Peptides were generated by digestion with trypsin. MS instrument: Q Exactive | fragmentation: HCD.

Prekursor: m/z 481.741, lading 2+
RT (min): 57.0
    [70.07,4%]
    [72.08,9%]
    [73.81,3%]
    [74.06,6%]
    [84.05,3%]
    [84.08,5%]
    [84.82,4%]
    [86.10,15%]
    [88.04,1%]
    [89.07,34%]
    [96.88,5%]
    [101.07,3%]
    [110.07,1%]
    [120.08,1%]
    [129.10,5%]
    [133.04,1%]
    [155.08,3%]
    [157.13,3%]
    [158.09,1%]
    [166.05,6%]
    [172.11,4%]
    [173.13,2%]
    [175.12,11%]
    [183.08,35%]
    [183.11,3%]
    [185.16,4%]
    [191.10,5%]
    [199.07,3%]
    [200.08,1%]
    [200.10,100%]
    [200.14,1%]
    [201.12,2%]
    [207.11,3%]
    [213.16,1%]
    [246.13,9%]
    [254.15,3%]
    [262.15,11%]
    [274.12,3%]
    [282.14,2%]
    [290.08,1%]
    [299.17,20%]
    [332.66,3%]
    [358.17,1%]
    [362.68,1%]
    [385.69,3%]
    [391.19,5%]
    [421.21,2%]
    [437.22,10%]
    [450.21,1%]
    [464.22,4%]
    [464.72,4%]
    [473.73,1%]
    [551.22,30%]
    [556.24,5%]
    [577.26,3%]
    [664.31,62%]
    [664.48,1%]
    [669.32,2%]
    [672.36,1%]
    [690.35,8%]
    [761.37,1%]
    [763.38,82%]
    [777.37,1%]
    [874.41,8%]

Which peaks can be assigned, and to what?
175.12 y1 +R | 262.15 y2 +S | 391.19 y3 +E | 551.22 y4 +C[Carbamidomethyl] | 664.31 y5 +L | 332.66 y5²⁺ | 763.38 y6 +V | 200.10 b2 +AQ | 299.17 b3 +V | 158.09 y1-NH3 | 874.41 y7-NH3 | 437.22 y7-H2O²⁺ | 183.08 b2-NH3 | 282.14 b3-NH3 | 172.11 a2 | 185.16 int(VL-CO) | 213.16 int(VL) | 246.13 int(LC[Carbamidomethyl]-CO) | 274.12 int(LC[Carbamidomethyl]) | 290.08 int(C[Carbamidomethyl]E) | 72.08 immonium V | 84.05 immonium E-H2O | 86.10 immonium L/I | 101.07 immonium Q | 133.04 immonium C(cam)

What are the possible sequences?
AQVLC[Carbamidomethyl]ESR, near certain, 99%

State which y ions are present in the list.
y1, y2, y3, y4, y5 and y6.

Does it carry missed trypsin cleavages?
It has none.

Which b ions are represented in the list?
b2 and b3.